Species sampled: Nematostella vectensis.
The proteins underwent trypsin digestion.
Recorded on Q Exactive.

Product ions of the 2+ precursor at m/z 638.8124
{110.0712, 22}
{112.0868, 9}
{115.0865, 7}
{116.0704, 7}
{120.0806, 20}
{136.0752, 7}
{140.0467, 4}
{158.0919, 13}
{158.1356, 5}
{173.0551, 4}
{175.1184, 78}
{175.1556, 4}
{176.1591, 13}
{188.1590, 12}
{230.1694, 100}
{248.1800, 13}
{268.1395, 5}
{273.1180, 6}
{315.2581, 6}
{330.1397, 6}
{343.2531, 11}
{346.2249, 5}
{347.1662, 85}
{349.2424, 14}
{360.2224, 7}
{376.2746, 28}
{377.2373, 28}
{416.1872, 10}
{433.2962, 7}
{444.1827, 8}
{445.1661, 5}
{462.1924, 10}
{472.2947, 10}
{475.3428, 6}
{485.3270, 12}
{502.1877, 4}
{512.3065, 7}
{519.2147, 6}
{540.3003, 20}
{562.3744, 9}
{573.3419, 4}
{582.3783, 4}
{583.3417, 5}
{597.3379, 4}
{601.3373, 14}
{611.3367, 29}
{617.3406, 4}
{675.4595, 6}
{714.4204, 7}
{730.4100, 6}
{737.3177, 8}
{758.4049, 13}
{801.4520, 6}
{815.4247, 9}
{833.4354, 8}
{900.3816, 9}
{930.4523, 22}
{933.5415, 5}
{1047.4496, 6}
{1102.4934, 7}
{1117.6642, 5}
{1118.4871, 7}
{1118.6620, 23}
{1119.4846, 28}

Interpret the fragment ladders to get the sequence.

For precursor m/z 638.8124 and charge 2+: neutral mass 1275.610 Da.

With water plus a proton (19.018) as the starting point, the y ladder from the C-terminus reads:
y1 175.1184: +156.1006 = R
y3 347.1662: +172.0478 = a mass that would fit D + G
y4 462.1924: +115.0262 = tentatively D
y5 519.2147: +57.0223 = G
y7 737.3177: +218.1030 = a mass that would fit A + F
y8 900.3816: +163.0639 = Y
Delta mass, final y ion to intact peptide (MH+): 376.24 = F with the terminal +229.16

The b series goes from the N-terminus, and its starting value is a proton (1.007):
b1 377.2373: +376.2300 = F with the terminal +229.16
b2 540.3003: +163.0630 = Y
b3 611.3367: +71.0364 = A
b4 758.4049: +147.0682 = F
b5 815.4247: +57.0198 = G
b6 930.4523: +115.0276 = tentatively D
b8 1102.4934: +172.0411 = a mass that would fit D + G
Whole peptide (MH+, less water) minus the last b ion: 156.11 = R

Result: (tmt)-FYAFG[115.0276 Da][172.0411 Da]R, incomplete where a mass is shown.

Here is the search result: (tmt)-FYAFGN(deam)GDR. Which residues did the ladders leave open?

115.0276 Da is N(deam), whose residues add up to 115.027.
172.0411 Da is GD, whose residues add up to 172.048.
Calculated mass 1275.609 Da; observed 1275.610 Da.

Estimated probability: 99%
Fragment annotation:
whole tag	230.17
y3	347.17
y1	175.12
b3	611.34
b1	377.24
b6	930.45
F immonium	120.08
b2	540.30
a1	349.24
y1-NH3	158.09
b4	758.40
y4	462.19
y8	900.38
R-NH3 immonium	112.09
b5	815.42
y7	737.32
y4-H2O	444.18
Y immonium	136.08
b8	1102.49
a2	512.31
y3-NH3	330.14
y2-NH3	273.12
y5	519.21
a4	730.41
a3	583.34
y4-NH3	445.17
y5-NH3	502.19
GN(deam) internal	173.06